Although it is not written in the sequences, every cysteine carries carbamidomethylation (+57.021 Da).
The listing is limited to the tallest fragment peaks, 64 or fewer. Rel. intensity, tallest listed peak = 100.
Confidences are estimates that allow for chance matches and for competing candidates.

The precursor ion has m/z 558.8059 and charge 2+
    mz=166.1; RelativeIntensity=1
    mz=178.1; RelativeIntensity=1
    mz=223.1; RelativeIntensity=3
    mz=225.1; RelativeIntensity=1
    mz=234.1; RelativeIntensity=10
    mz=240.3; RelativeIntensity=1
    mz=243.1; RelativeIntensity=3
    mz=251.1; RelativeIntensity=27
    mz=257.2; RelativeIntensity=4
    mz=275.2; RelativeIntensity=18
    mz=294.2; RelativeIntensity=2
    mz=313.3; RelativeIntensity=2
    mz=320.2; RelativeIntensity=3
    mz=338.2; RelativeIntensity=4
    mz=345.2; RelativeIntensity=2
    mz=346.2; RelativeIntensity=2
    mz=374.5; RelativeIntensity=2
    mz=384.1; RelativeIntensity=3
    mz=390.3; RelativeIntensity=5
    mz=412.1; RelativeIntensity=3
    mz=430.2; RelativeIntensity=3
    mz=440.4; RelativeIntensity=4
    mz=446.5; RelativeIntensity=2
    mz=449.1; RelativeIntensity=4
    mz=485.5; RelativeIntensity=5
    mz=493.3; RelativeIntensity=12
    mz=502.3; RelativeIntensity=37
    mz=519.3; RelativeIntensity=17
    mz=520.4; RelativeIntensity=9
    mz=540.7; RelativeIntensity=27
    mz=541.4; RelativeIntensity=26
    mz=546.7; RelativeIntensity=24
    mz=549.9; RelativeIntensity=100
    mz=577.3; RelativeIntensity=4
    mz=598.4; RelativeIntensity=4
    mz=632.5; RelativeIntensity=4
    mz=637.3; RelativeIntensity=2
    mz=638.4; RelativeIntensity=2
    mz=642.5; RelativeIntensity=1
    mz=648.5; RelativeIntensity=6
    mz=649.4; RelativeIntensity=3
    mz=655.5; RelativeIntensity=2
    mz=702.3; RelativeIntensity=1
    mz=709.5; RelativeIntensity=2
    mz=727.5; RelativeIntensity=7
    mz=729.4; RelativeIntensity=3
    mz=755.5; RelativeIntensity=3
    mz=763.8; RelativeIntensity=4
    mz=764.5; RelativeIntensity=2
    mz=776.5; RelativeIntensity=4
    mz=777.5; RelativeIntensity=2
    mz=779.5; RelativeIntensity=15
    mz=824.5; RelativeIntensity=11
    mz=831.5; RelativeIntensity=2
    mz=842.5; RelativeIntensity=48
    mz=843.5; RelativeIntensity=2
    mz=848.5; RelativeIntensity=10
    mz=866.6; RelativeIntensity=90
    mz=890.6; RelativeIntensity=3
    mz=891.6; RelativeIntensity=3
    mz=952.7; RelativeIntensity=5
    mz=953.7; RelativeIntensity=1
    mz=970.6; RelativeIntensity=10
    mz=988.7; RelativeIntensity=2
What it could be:
1. IHSFIEDKK | 0.99
Modifications: none
Mass error: -0.2 ppm
Share of listed intensity explained: 70%
Bonds covered: 8 of 8
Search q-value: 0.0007
Taxon: Staphylococcus aureus
Precursor neutral mass: 1115.597 Da
Order taken from the database: none
Marked peaks:
    mz=166.1; RelativeIntensity=1; ann=unknown
    mz=178.1; RelativeIntensity=1; ann=unknown
    mz=223.1; RelativeIntensity=3; ann=a2
    mz=225.1; RelativeIntensity=1; ann=unknown
    mz=234.1; RelativeIntensity=10; ann=unknown
    mz=240.3; RelativeIntensity=1; ann=unknown
    mz=243.1; RelativeIntensity=3; ann=unknown
    mz=251.1; RelativeIntensity=27; ann=b2 or y4-H2O^2
    mz=257.2; RelativeIntensity=4; ann=y2-H2O
    mz=275.2; RelativeIntensity=18; ann=y2
    mz=294.2; RelativeIntensity=2; ann=unknown
    mz=313.3; RelativeIntensity=2; ann=unknown
    mz=320.2; RelativeIntensity=3; ann=b3-H2O
    mz=338.2; RelativeIntensity=4; ann=b3
    mz=345.2; RelativeIntensity=2; ann=unknown
    mz=346.2; RelativeIntensity=2; ann=unknown
    mz=374.5; RelativeIntensity=2; ann=unknown
    mz=384.1; RelativeIntensity=3; ann=unknown
    mz=390.3; RelativeIntensity=5; ann=y3
    mz=412.1; RelativeIntensity=3; ann=unknown
    mz=430.2; RelativeIntensity=3; ann=unknown
    mz=440.4; RelativeIntensity=4; ann=unknown
    mz=446.5; RelativeIntensity=2; ann=unknown
    mz=449.1; RelativeIntensity=4; ann=unknown
    mz=485.5; RelativeIntensity=5; ann=unknown
    mz=493.3; RelativeIntensity=12; ann=y8-H2O^2
    mz=502.3; RelativeIntensity=37; ann=y8^2
    mz=519.3; RelativeIntensity=17; ann=y4
    mz=520.4; RelativeIntensity=9; ann=unknown
    mz=540.7; RelativeIntensity=27; ann=unknown
    mz=541.4; RelativeIntensity=26; ann=unknown
    mz=546.7; RelativeIntensity=24; ann=unknown
    mz=549.9; RelativeIntensity=100; ann=parent-H2O^2
    mz=577.3; RelativeIntensity=4; ann=unknown
    mz=598.4; RelativeIntensity=4; ann=b5
    mz=632.5; RelativeIntensity=4; ann=y5
    mz=637.3; RelativeIntensity=2; ann=unknown
    mz=638.4; RelativeIntensity=2; ann=unknown
    mz=642.5; RelativeIntensity=1; ann=unknown
    mz=648.5; RelativeIntensity=6; ann=unknown
    mz=649.4; RelativeIntensity=3; ann=unknown
    mz=655.5; RelativeIntensity=2; ann=unknown
    mz=702.3; RelativeIntensity=1; ann=unknown
    mz=709.5; RelativeIntensity=2; ann=b6-H2O
    mz=727.5; RelativeIntensity=7; ann=b6
    mz=729.4; RelativeIntensity=3; ann=unknown
    mz=755.5; RelativeIntensity=3; ann=unknown
    mz=763.8; RelativeIntensity=4; ann=unknown
    mz=764.5; RelativeIntensity=2; ann=unknown
    mz=776.5; RelativeIntensity=4; ann=unknown
    mz=777.5; RelativeIntensity=2; ann=unknown
    mz=779.5; RelativeIntensity=15; ann=y6
    mz=824.5; RelativeIntensity=11; ann=b7-H2O
    mz=831.5; RelativeIntensity=2; ann=unknown
    mz=842.5; RelativeIntensity=48; ann=b7
    mz=843.5; RelativeIntensity=2; ann=b7 13C
    mz=848.5; RelativeIntensity=10; ann=y7-H2O
    mz=866.6; RelativeIntensity=90; ann=y7
    mz=890.6; RelativeIntensity=3; ann=unknown
    mz=891.6; RelativeIntensity=3; ann=unknown
    mz=952.7; RelativeIntensity=5; ann=b8-H2O
    mz=953.7; RelativeIntensity=1; ann=b8-H2O 13C
    mz=970.6; RelativeIntensity=10; ann=b8
    mz=988.7; RelativeIntensity=2; ann=unknown

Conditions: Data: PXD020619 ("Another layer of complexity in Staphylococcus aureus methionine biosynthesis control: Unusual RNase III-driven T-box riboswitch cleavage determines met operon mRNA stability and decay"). The analysed material came from Staphylococcus aureus subsp. aureus str. Newman. Digestion: trypsin. The fragment scans are low resolution (about ±0.5 m/z).